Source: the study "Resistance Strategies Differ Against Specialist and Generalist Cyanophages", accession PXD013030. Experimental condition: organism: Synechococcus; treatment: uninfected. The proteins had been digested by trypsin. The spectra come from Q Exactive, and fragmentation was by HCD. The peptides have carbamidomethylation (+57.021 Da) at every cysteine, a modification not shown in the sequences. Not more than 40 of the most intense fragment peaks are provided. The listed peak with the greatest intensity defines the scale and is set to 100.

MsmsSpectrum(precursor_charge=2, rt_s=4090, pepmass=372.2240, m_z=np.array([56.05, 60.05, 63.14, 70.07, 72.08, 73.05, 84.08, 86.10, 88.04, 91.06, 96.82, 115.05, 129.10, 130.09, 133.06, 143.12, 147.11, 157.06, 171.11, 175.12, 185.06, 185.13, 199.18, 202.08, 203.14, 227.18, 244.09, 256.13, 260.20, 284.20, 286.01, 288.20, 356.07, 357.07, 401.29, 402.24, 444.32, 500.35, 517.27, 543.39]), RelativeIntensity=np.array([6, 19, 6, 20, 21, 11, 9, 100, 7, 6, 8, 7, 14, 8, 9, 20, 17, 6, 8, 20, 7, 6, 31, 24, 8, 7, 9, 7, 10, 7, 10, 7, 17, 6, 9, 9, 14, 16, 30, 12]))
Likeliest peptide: LLDAVGR, strong
PTMs: none
Molecular formula: C32H58N10O10
Calculated mass: 742.4337 Da
Bond coverage: 3 of 6
Precursor neutral mass: 742.433 Da
Explained peaks: 175.12 is y1, 402.24 is y4, 517.27 is y5, 227.18 is b2, 199.18 is a2, 72.08 is V immonium, 86.10 is L/I immonium, 88.04 is D immonium